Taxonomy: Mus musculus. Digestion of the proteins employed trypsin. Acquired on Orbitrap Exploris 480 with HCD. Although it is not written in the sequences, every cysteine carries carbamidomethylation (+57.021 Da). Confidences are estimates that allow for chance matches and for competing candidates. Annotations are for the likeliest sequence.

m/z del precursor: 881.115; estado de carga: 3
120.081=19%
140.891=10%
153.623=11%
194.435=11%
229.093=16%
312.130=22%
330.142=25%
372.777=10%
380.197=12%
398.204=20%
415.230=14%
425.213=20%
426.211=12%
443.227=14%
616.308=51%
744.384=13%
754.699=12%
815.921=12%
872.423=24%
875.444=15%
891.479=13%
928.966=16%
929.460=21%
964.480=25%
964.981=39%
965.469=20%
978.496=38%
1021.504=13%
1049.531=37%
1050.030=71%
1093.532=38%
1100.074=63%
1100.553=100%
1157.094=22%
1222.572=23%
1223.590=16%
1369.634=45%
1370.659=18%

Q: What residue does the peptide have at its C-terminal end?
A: That is arginine (R).

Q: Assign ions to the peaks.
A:
immonium F: 120.081
b3+: 229.093
b4-H2O+: 312.130
b4+: 330.142
a5+: 415.230
b5-H2O+: 425.213
b5+: 443.227
y6+: 616.308
y15++: 872.423
prec-NH3+++: 875.444
y8+: 891.479
y16++: 928.966
y16++ isotope: 929.460
y17++: 964.480
y17++ isotope: 964.981
y9+: 978.496
y19++: 1049.531
y19++ isotope: 1050.030
y10+: 1093.532
y20++: 1100.074
y11+: 1222.572
y12+: 1369.634

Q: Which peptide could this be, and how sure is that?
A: GGNTLTGLALNFIFEN[Deamidated]SFKPEAGSR
Match confidence: 0.99

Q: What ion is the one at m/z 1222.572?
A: The ion y11+ gives the peak at m/z 1222.572; it corresponds to the last 11 residues (ENSFKPEAGSR), charge 1+.